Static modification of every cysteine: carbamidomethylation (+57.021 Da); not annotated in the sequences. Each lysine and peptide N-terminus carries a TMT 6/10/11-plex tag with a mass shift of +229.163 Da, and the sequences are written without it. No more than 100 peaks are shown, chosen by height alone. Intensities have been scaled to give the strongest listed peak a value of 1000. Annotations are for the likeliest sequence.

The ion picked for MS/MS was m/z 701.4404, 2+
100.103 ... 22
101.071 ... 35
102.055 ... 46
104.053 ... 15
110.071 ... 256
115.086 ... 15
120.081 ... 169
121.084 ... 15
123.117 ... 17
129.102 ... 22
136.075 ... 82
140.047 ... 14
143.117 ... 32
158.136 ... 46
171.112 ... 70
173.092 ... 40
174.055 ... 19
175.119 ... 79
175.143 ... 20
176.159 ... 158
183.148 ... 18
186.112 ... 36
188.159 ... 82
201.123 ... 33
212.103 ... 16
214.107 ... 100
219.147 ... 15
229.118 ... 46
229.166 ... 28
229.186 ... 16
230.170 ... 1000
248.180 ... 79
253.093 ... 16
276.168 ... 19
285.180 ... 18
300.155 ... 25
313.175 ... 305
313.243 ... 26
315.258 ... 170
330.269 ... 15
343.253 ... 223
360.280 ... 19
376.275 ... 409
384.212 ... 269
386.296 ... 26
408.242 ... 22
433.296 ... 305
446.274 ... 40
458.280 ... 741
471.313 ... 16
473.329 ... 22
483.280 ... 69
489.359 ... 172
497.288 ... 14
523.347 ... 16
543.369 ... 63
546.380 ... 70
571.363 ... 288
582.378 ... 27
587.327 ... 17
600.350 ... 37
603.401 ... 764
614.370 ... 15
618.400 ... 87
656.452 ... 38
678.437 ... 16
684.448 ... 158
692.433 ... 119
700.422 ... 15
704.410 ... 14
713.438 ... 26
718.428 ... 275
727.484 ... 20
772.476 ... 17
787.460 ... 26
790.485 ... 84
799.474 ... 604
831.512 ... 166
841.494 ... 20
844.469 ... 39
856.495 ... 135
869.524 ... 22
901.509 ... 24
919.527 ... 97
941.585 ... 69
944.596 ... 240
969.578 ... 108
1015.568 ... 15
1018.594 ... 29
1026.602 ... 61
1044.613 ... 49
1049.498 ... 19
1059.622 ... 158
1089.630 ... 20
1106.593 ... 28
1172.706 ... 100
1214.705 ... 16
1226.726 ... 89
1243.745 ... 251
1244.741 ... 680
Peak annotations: y1 +K = 376.275; y2 +G = 433.296; y3 +L = 546.380; y4 +G = 603.401; y5 +N(deam) = 718.428; y6 +L = 831.512; y7 +L = 944.596; y8 +D = 1059.622; b1 +L = 343.253; b2 +D = 458.280; b3 +L = 571.363; b4 +L = 684.448; b5 +N(deam) = 799.474; b6 +G = 856.495; b7 +L = 969.578; b8 +G = 1026.602; a1 = 315.258; a3 = 543.369; a4 = 656.452; a7 = 941.585; precursor-H2O(2+) = 692.433; int(GL-CO) = 143.117; int(GL) = 171.112; int(DL-CO) = 201.123; int(DL) = 229.118; whole tag = 230.170
Leading candidate: LDLLN(deam)GLGK
Assignment confidence: very strong
PTMs: deamidation on N5
Formula: C58[13C]8H114N12[15N]2O18
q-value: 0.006
Measured neutral mass: 1400.866 Da
Order not fixed by the main ion series: none

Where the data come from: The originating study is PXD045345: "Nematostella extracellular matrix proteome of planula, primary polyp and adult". Sample species: Nematostella vectensis. The sample: material: decellularized mesoglea (extracellular matrix). The protease used was trypsin. MS/MS acquired on Q Exactive.